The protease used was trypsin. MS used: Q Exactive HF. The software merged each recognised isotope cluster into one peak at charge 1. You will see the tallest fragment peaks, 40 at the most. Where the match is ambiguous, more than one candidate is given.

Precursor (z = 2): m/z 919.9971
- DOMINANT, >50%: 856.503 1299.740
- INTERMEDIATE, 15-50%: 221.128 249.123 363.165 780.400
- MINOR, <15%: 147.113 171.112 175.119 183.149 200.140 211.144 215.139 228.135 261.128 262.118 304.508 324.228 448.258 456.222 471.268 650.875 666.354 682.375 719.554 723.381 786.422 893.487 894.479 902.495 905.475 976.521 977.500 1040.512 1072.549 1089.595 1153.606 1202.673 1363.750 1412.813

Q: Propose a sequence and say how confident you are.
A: TFNLPLLM[+15.9949]LGGGGYTIR
Certainty: 0.99

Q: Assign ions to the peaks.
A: 1299.740: y13-64, 363.165: b3, 780.400: y8, 249.123: b2, 221.128: a2, 893.487: y9, 1363.750: y13, 976.521: y10-64, 175.119: y1, 1040.512: y10, 682.375: y13(2+), 1153.606: y11, 228.135: internal LGG, 723.381: y7, 324.228: internal LPL, 666.354: y6

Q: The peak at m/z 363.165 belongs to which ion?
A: Assignment for m/z 363.165: b3, i.e. the first 3 residues (TFN), charge 1+.

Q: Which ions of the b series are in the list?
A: b2 and b3.

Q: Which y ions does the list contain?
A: y1, y6, y7, y8, y9, y10, y11 and y13.

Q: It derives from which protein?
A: Histone deacetylase 2 (HDAC2, Q92769), residues 291 to 307.